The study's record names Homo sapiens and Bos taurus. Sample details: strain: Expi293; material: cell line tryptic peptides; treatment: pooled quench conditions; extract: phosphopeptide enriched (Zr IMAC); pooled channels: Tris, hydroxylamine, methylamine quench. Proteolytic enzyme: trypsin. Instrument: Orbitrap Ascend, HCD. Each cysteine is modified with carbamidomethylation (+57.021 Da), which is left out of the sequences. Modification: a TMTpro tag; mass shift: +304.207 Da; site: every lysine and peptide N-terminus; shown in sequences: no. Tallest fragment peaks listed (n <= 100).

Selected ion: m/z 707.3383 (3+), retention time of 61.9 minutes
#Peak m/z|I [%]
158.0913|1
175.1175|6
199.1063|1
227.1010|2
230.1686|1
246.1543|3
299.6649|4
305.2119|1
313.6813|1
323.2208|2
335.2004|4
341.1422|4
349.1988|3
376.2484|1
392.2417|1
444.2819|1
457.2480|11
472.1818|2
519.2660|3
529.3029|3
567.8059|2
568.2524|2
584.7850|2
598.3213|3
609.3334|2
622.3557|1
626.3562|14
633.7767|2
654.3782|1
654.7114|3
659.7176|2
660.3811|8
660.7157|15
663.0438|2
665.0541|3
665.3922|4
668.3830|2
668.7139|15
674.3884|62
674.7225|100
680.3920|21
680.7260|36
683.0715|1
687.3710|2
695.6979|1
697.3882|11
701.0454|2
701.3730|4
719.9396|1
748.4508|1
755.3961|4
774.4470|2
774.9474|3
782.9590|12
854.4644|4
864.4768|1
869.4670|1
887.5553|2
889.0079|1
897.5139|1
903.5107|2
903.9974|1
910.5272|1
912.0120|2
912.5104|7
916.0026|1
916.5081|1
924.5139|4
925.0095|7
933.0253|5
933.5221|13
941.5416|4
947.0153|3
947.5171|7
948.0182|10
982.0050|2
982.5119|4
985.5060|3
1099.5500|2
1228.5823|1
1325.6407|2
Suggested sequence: SHS[Phospho]VPENMVEPPLSGR
Reliability: 0.85
Alternatives: other, probability 0.15
Mods: phosphorylation on S3; Calculated monoisotopic mass: 2119.0094 Da; Explained intensity: 15%; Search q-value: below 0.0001; Taxon: Homo sapiens; Order not shown by the fragments: S3-V4, P11-G15
Fragment assignments: y1 175.1175, y6 626.3562, y6++ 313.6813, y7 755.3961, y8 854.4644, y9 985.5060, y10 1099.5500, y11 1228.5823, y12 1325.6407, b1 392.2417, b2 529.3029, b7++ 568.2524, b8++ 633.7767, y1-NH3 158.0913, y6-NH3 609.3334, b3-H3PO4 598.3213, b3-H3PO4++ 299.6649, b4-H3PO4 697.3882, b4-H3PO4++ 349.1988, b7-H3PO4++ 519.2660, b8-H3PO4++ 584.7850, tag ion 305.2119